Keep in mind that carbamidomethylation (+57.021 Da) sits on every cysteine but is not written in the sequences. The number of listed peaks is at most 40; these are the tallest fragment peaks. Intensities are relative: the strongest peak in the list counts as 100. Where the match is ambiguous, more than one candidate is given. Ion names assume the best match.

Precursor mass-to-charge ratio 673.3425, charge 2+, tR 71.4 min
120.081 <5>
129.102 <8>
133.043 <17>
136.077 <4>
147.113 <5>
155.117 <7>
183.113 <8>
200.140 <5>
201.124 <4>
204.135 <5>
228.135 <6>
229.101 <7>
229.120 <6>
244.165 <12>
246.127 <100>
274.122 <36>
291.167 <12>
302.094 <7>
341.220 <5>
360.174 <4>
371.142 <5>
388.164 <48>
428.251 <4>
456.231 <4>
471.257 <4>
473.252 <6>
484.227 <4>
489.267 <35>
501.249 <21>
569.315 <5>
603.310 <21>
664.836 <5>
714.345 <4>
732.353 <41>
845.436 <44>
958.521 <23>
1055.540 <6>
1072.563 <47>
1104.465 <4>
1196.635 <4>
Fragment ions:
m/z 129.10: y(1)-H2O
m/z 133.04: a(1)
m/z 147.11: y(1)
m/z 200.14: int(LN-CO)
m/z 204.14: y(2)
m/z 228.14: int(LN)
m/z 246.13: a(2)
m/z 274.12: b(2)
m/z 291.17: y(3)
m/z 341.22: int(LNL)
m/z 360.17: a(3)
m/z 371.14: b(3)-NH3
m/z 388.16: b(3)
m/z 471.26: y(5)-H2O
m/z 473.25: a(4)
m/z 484.23: b(4)-NH3
m/z 489.27: y(5)
m/z 501.25: b(4)
m/z 603.31: y(6)
m/z 664.84: parent-NH3 2+
m/z 714.35: y(7)-H2O
m/z 732.35: y(7)
m/z 845.44: y(8)
m/z 958.52: y(9)
m/z 1072.56: y(10)
ID: CLNLLENPTSGK, probability 99%
PTMs: only the fixed ones
Chemical formula: C56H96N16O20S
Monoisotopic mass: 1344.6708 Da
Precursor error: -0.2 ppm
Explained intensity: 85%
Bonds covered: 9 of 11
Protein match: Glutamine ABC transporter ATP-binding protein (glnQ, A0A3S6QZ38)
Residues the ladder does not order: C1-L2, P8-T9

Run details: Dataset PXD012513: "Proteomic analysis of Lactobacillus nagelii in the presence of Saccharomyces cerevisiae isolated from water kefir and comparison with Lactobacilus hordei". Experimental condition: organism: Liquorilactobacillus hordei; strain: TMW 1.1822; material: whole culture cells; treatment: none (single culture); time: 10 hour; medium: water kefir medium. Cleaved with trypsin. Spectra from Q Exactive HF, fragmentation method HCD.